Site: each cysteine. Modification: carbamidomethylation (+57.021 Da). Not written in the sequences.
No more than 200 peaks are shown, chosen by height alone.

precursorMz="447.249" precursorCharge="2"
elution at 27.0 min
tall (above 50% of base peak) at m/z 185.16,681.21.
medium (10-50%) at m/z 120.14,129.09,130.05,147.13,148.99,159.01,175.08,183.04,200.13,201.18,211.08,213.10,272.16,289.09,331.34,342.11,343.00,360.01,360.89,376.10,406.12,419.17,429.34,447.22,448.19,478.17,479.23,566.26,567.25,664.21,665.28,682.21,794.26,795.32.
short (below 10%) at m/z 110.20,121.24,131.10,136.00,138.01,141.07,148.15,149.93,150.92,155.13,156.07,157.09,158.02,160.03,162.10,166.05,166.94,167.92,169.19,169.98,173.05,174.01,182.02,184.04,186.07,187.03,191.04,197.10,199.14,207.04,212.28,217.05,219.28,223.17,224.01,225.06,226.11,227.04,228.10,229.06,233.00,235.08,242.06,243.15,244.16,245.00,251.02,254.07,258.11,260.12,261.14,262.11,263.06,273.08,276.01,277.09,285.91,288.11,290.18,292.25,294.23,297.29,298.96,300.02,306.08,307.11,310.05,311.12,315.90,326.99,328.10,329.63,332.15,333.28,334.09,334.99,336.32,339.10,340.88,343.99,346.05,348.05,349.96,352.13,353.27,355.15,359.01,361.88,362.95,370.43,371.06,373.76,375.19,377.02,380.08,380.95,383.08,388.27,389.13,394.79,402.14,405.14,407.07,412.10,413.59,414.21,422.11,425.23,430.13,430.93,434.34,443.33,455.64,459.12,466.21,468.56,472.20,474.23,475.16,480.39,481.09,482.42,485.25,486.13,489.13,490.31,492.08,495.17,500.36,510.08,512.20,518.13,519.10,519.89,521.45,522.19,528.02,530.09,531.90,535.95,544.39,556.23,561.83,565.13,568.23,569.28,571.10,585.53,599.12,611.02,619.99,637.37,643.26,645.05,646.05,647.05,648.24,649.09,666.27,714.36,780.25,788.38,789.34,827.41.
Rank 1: VLDFLMR
Reliability: very strong, 99%
Modified residues: none | Calculated monoisotopic mass: 892.4841 Da | Intensity explained: 26% | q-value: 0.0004 | Organism: Drosophila melanogaster | Observed mass: 892.483 Da
Identified fragments: y5 = 681.21, a2 = 185.16, y4 = 566.26, y5 M+1 = 682.21, y6 = 794.26, y1 = 175.08, b2 = 213.10, y2-NH3 = 289.09, y6 M+1 = 795.32, imm F = 120.14, y4 M+1 = 567.25, y3 = 419.17, y2 = 306.08, b3 = 328.10

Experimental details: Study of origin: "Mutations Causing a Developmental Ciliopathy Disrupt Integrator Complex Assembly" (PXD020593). Species in the dataset: Drosophila melanogaster and Homo sapiens. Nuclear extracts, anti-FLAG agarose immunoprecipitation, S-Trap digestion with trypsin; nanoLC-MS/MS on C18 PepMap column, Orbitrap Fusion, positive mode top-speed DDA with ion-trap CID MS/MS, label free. The sample: strain: S2. Protease used: trypsin. Acquisition was done on Orbitrap Fusion. Low-resolution MS/MS; allow 0.5 m/z on fragment masses.